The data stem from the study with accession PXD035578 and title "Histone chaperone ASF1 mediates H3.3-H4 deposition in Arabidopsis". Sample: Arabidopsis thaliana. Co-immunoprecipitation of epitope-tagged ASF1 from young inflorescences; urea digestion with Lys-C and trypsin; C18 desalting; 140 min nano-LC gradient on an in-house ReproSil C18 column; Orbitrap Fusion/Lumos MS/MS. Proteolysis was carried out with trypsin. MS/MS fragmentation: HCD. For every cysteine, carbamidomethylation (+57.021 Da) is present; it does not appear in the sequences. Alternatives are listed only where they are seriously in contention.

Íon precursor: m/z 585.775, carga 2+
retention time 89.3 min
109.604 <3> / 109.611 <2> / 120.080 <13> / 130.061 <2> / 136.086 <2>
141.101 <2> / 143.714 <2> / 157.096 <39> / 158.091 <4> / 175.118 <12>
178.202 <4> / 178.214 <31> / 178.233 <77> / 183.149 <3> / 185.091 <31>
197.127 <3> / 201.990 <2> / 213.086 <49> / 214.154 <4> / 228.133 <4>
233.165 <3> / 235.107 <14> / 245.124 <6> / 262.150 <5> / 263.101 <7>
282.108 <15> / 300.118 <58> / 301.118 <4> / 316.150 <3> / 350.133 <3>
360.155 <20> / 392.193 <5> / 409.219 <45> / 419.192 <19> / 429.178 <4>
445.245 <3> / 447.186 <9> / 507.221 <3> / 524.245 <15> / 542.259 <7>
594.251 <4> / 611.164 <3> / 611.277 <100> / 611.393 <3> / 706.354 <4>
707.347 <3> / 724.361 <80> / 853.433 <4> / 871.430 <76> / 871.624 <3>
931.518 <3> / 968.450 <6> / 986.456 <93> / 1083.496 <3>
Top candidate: SPDFLSDFSR 99%
Elemental formula: C52H75N13O18
Backbone bonds with an ion: 9 of 9
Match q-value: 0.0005
Measured neutral mass: 1169.535 Da
Cleavage: one end was not made by the enzyme
Annotated peaks:
611.277,y5+
986.456,y8+
724.361,y6+
871.430,y7+
300.118,b3+
213.086,PD internal
409.219,y3+
157.096,a2+
185.091,b2+
360.155,PDF internal
419.192,a4+
524.245,y4+
282.108,b3-H2O+
235.107,FS internal
120.080,imm(F)
175.118,y1+
447.186,b4+
542.259,y9++
263.101,DF internal
968.450,y8-H2O+
245.124,y2-NH3+
392.193,y3-NH3+
262.150,y2+
706.354,y6-H2O+
594.251,y5-NH3+
158.091,y1-NH3+
429.178,b4-H2O+
507.221,y4-NH3+
316.150,LSD internal
350.133,SDF internal